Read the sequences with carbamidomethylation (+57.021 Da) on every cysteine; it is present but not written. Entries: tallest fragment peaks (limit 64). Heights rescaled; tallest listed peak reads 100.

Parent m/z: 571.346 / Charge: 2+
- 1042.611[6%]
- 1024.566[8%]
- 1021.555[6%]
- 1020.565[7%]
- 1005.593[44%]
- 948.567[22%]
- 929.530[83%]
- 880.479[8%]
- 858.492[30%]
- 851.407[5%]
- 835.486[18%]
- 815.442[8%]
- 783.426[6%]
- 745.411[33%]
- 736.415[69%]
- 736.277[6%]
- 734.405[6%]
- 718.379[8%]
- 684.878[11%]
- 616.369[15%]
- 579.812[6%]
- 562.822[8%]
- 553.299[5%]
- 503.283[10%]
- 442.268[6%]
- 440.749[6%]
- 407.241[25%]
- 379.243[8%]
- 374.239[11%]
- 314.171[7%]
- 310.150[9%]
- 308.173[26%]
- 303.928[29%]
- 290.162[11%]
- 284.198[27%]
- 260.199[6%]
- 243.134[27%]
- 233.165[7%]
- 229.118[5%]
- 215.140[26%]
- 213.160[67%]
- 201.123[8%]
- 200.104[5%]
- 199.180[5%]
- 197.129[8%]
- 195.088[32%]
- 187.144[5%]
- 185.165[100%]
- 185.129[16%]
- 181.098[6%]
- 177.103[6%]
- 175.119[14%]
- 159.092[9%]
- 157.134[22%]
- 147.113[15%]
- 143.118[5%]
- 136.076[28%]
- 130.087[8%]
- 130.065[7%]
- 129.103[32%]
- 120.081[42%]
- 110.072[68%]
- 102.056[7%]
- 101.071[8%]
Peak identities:
- y1 +K, 147.113
- y2 +L, 260.199
- y3 +N, 374.239
- y4 +E, 503.283
- y5 +L, 616.369
- y6 +E, 745.411
- y7 +I, 858.492
- y8 +A, 929.530
- y9 +L, 1042.611
- b2 +VL, 213.160
- b3 +A, 284.198
- y1-H2O, 129.103
- y1-NH3, 130.087
- a2, 185.165
- internal AIE, 314.171
- immonium E, 102.056
First choice: VLAIELENLK
Assignment confidence: 99%
Lower-ranked matches: -
Modified residues: none
Chemical formula: C52H92N12O16
Theoretical neutral mass: 1140.6754 Da
Explained intensity: 38%
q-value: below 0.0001
From protein: Shootin-1 (Shtn1, Q8K2Q9)
Organism: Mus musculus

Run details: The sample is from Mus musculus. Sample details: genotype: wild type; health: healthy. The protease here was trypsin. Instrument used: Q Exactive HF-X. Fragmentation used: HCD.